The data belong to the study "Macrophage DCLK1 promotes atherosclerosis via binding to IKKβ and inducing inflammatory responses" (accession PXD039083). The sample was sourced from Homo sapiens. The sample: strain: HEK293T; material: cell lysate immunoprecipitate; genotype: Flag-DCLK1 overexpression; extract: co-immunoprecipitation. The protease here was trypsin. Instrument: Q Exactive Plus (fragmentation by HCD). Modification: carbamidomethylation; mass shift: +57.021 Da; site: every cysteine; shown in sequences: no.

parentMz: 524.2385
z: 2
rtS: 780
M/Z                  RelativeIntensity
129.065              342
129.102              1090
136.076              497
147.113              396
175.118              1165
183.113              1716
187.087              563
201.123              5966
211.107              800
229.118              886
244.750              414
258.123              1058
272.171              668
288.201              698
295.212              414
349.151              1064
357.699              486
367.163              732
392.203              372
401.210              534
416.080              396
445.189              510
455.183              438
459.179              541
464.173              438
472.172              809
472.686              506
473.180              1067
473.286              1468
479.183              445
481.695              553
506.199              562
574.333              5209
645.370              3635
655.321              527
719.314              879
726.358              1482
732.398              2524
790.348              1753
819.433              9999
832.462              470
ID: AWAGGM(+15.99)GEPR
Confidence: fairly high, 90%
Competing matches: n/a
Modified residues: oxidation on M6
Calculated monoisotopic mass: 1046.4604 Da
Share of listed intensity explained: 11%
Source protein: Probable N-acetyltransferase 14 (NAT14, Q8WUY8)
Protein positions: 153-162
Organism: Homo sapiens
Peak annotations: y1 (175.118) | y2 (272.171) | y3 (401.210) | y7 (719.314) | y8 (790.348) | b2 (258.123)